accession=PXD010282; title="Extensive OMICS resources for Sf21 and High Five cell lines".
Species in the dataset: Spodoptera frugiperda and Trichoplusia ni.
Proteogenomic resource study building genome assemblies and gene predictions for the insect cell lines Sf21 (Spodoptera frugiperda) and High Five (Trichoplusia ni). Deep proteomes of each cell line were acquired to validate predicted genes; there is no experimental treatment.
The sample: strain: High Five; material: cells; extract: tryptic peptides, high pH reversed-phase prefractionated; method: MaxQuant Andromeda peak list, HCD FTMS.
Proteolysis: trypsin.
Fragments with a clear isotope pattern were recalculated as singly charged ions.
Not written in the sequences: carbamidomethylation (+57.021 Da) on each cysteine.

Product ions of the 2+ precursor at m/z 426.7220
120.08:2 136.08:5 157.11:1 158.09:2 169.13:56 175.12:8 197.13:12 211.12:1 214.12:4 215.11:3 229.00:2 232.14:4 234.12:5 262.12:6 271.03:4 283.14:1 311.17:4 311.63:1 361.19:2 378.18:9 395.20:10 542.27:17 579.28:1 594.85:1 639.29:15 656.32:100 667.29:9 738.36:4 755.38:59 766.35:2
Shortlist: {"PVNFYGR": "secure"}
Mods: none
Monoisotopic mass: 851.4290 Da
Matched intensity: 94%
Backbone bonds with an ion: 6 of 6
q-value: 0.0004
Precursor neutral mass: 851.429 Da
Stretches of unproven order: none
Assignments: 120.08 -> imm. F, 136.08 -> imm. Y, 157.11 -> y1-H2O, 158.09 -> y1-NH3, 169.13 -> a2, 175.12 -> y1, 197.13 -> b2, 214.12 -> int VN, 215.11 -> y2-NH3, 232.14 -> y2, 234.12 -> int NF-CO, 262.12 -> int NF, 311.17 -> b3, 361.19 -> int VNF, 378.18 -> y3-NH3, 395.20 -> y3, 542.27 -> y4, 639.29 -> y5-NH3, 656.32 -> y5, 738.36 -> y6-NH3, 755.38 -> y6